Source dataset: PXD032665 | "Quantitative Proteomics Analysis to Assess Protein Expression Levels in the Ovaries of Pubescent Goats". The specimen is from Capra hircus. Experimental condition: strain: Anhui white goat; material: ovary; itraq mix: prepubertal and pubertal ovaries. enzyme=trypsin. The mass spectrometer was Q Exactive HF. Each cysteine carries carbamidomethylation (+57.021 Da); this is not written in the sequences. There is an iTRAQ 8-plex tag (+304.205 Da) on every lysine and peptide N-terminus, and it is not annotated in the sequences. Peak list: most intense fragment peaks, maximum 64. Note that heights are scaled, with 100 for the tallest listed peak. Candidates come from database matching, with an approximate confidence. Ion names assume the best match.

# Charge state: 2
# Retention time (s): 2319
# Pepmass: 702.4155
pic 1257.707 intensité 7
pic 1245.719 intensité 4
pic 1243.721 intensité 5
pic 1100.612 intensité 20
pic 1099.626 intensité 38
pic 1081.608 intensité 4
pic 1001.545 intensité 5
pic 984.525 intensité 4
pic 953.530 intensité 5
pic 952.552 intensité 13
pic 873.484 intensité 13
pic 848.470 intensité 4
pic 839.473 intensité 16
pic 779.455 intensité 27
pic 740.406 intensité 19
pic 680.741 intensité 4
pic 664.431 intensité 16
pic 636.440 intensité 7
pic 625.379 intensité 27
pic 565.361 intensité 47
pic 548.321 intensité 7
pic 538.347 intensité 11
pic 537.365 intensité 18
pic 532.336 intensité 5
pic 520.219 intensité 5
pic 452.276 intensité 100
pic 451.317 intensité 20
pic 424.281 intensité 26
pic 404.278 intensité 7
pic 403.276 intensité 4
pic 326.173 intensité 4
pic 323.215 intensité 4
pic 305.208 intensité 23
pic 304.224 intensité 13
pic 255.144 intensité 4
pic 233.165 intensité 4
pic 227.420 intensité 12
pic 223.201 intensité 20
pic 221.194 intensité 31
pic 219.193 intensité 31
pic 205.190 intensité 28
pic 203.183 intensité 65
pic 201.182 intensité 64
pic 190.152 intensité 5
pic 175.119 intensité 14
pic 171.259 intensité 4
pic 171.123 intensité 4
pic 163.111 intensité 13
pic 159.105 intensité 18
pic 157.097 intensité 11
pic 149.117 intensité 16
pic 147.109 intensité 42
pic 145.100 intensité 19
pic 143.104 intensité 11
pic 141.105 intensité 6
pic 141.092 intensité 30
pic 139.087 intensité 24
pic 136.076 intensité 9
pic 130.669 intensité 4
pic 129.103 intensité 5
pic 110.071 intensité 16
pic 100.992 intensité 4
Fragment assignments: y1 +K at 451.317, y2 +S at 538.347, y3 +S at 625.379, y4 +D at 740.406, y5 +V at 839.473, y6 +L at 952.552, b1 +F at 452.276, b2 +L at 565.361, b3 +V at 664.431, b4 +D at 779.455, b6 +SS at 953.530, b5-18 at 848.470, a1 at 424.281, a2 at 537.365, a3 at 636.440, cleaved tag at 305.208
Assignment: FLVDSSK
Certainty: very strong
Chemical formula: C50[13C]14H106N14[15N]2O18; Mass error: -8.3 ppm; Explained intensity: 36%; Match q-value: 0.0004; Organism: Capra hircus; Order not fixed by the main ion series: none